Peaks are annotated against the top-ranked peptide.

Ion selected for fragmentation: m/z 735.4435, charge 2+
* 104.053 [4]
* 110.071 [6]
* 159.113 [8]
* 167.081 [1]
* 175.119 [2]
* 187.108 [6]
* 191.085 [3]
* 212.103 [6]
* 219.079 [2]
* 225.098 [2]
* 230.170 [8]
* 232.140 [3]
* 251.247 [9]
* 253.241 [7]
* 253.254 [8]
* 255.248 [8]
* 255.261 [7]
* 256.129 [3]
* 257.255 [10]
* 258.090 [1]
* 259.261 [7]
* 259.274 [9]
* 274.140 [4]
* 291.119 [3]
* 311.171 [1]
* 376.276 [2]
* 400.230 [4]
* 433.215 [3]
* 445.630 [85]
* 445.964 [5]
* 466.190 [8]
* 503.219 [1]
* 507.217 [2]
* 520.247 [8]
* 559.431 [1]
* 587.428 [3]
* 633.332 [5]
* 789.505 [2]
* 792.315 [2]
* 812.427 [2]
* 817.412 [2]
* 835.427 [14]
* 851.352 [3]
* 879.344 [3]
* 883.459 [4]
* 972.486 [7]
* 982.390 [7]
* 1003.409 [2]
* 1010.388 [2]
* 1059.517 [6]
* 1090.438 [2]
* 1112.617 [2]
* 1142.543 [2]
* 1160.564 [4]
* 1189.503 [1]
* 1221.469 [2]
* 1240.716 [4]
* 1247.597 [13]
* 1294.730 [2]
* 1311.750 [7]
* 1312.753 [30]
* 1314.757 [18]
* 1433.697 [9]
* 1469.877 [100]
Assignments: 1469.88 (p); 230.17 (whole tag); 104.05 (immonium M); 883.46 (y6); 587.43 (b1); 812.43 (y5); 376.28 (y1); 789.51 (b3); 559.43 (a1)
Match: [TMT6plex]-K[TMT6plex]AMSSMK[TMT6plex]
Confidence: fairly confident, 90%
Alternatives: none in contention
PTMs: a TMT 6/10/11-plex tag on the N-terminus, a TMT 6/10/11-plex tag on K1 and a TMT 6/10/11-plex tag on K7
Molecular formula: C55[13C]12H119N12[15N]3O16S2
Calculated monoisotopic mass: 1468.8714 Da
Mass error: +0.7 ppm
Share of listed intensity explained: 25%
Backbone bonds with an ion: 4 of 6
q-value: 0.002
Stretches of unproven order: S4-M6

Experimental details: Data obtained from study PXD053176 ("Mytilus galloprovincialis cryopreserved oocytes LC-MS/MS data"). Organism(s): Mytilus galloprovincialis. The sample: material: oocytes; multiplexed conditions: seawater control, DMSO 1.5 M, ethylene glycol 1.5 M, each cryoprotectant with flash freezing or monitored slow freezing; fraction: 8. Peptides were generated by digestion with trypsin. For these measurements the instrument was LTQ Orbitrap Elite.